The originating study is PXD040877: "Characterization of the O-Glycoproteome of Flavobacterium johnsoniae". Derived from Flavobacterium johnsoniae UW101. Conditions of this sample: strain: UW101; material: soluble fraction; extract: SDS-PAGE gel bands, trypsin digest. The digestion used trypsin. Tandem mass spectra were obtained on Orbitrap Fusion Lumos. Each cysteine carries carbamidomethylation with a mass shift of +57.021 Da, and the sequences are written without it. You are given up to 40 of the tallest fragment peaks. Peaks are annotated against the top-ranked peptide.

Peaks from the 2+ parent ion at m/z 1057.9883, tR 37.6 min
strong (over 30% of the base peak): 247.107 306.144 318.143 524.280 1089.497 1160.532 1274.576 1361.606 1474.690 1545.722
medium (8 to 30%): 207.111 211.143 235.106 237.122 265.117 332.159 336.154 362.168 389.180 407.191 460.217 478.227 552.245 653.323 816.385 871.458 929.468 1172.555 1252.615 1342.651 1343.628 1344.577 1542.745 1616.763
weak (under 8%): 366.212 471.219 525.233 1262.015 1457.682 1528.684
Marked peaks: 366.212 is y2 +YR[Dimethyl] | 524.280 is y4 +GT | 653.323 is y5 +E | 816.385 is y6 +Y | 929.468 is y7 +L | 1089.497 is y8 +C | 1160.532 is y9 +A | 1274.576 is y10 +N | 1361.606 is y11 +S | 1474.690 is y12 +L | 1545.722 is y13 +A | 1616.763 is y14 +A | 265.117 is b2 +YT | 336.154 is b3 +A | 1344.577 is y11-NH3 | 247.107 is b2-H2O | 318.143 is b3-H2O | 552.245 is b5-H2O | 237.122 is a2 | 207.111 is int. AY-CO | 235.106 is int. AY | 306.144 is int. AYA | 407.191 is int. TAYA
Candidate: YTAYAALSNACLYEGTYR[Dimethyl], 85%
PTMs: dimethylation on R18
Molecular formula: C95H139N23O30S
Error: -7.5 ppm
Share of listed intensity explained: 78%
Protein match: RagB/SusD domain protein (Fjoh_4815, A5FAF6)
Neutral mass: 2113.962 Da
Order taken from the database: Y1-T2, G15-T16, Y17-R18